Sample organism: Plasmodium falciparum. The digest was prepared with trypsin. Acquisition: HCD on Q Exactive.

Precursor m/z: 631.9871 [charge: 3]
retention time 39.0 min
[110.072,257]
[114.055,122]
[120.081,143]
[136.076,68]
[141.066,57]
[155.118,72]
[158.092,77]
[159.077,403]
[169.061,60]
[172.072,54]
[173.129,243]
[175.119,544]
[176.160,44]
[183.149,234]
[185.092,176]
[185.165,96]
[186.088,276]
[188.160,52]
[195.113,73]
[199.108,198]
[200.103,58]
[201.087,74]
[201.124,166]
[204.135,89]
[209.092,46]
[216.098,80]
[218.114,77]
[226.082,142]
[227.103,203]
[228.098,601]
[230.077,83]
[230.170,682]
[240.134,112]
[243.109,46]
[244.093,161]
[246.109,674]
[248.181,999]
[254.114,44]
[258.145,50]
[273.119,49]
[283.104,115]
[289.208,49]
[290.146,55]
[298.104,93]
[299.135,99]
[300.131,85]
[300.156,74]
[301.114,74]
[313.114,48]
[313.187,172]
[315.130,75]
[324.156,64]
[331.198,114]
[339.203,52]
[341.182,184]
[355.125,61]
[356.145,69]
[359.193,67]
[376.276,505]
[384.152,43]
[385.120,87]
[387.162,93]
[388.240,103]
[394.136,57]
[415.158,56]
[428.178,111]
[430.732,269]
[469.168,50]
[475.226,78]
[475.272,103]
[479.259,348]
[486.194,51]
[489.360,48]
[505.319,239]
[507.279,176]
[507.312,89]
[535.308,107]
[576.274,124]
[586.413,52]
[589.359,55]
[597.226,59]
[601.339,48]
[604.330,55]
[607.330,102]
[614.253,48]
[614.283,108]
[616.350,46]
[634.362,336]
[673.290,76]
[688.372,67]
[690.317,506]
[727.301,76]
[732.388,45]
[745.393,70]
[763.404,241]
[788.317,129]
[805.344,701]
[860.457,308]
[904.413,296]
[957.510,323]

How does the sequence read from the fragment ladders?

The neutral mass is 1892.939 Da for the 3+ precursor at m/z 631.9871.

y ladder (C-terminus first), start = water + proton (19.018):
y1 376.276: +357.258 = K(+229.16)
y2 505.319: +129.043 = E
y3 634.362: +129.043 = E
y4 763.404: +129.042 = E
y5 860.457: +97.053 = P
y6 957.510: +97.053 = P
Gap between the last y ion and the whole peptide (MH+): 936.44 = residues not identified by this step

We read the b series from the N-terminus, starting from a proton (1.007):
b1 114.055: +113.048 = A with the terminal +42.01
b2 185.092: +71.037 = A
b3 299.135: +114.043 = N
b4 428.178: +129.043 = E
b? 727.301: +299.123 = residues not identified by this step

The complement of y 957.510 lies 210.14 from b 727.301: a gap consistent with L/I + P

Result: (ac)-AANE{299.123}{210.14}PPEEEK(tmt), incomplete where a mass is shown.

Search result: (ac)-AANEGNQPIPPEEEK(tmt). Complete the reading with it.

299.123 = GNQ (calculated 299.123)
210.14 = PI (calculated 210.137)
Whole peptide: calculated 1892.932 Da, measured 1892.939.

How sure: 99%
Explained peaks: y1 at 376.276, y2 at 505.319, y3 at 634.362, y4 at 763.404, y5 at 860.457, y5^2 at 430.732, y6 at 957.510, y6^2 at 479.259, b1 at 114.055, b2 at 185.092, b3 at 299.135, b4 at 428.178, b7 at 727.301, y3-H2O at 616.350, y4-H2O at 745.393, int. NEG-H2O at 283.104, int. GNQ at 300.131, int. NEG at 301.114, int. ANE at 315.130, int. PPE at 324.156, int. QPI at 339.203, int. PEE at 356.145, int. NEGN at 415.158, whole tag at 230.170